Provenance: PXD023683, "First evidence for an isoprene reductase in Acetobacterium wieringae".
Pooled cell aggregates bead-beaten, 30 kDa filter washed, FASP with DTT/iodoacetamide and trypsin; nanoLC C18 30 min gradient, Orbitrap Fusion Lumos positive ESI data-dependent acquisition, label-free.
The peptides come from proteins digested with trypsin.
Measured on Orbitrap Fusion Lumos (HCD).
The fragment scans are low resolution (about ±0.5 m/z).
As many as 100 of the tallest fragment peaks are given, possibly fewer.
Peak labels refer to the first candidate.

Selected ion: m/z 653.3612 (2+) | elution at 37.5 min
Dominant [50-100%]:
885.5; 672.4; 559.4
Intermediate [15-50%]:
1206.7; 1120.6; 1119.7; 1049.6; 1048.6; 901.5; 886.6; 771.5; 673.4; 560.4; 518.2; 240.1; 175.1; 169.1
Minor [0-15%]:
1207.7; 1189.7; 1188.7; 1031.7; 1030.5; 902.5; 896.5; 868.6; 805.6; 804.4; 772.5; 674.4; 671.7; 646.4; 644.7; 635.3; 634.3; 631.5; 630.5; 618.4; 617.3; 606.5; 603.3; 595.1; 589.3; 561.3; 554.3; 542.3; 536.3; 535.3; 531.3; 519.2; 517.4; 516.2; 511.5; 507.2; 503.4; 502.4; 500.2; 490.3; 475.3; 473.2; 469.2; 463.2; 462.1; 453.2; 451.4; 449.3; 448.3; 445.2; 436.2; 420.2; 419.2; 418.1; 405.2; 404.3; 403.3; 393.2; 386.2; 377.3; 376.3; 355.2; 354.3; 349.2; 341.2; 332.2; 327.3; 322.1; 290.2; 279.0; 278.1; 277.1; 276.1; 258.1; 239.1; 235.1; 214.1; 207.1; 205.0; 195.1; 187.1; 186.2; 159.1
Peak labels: {"175.1": "y1+", "290.2": "y2+", "403.3": "y3+", "502.4": "y4+", "559.4": "y5+", "672.4": "y6+", "771.5": "y7+", "885.5": "y8+", "1048.6": "y9+", "1119.7": "y10+", "1206.7": "y11+", "187.1": "b2+", "258.1": "b3+", "535.3": "b5+", "634.3": "b6+", "804.4": "b8+", "542.3": "y5-NH3+", "868.6": "y8-NH3+", "1188.7": "y11-H2O+", "1189.7": "y11-NH3+", "169.1": "b2-H2O+", "240.1": "b3-H2O+", "518.2": "b5-NH3+", "617.3": "b6-NH3+", "159.1": "a2+", "393.2": "a4+", "507.2": "a5+", "404.3": "y3+ isotope", "503.4": "y4+ isotope", "519.2": "b5-NH3+ isotope", "536.3": "b5+ isotope", "673.4": "y6+ isotope", "772.5": "y7+ isotope", "805.6": "b8+ isotope", "886.6": "y8+ isotope", "1049.6": "y9+ isotope", "1120.6": "y10+ isotope", "1207.7": "y11+ isotope"}
Peptide call: VSAYNVLGVIDR
Match confidence: high
Alternative assignments: -
PTMs: none; Molecular formula: C58H96N16O18; Theoretical neutral mass: 1304.7089 Da; Mass error: -0.8 ppm; Matched intensity: 73%; Precursor neutral mass: 1304.708 Da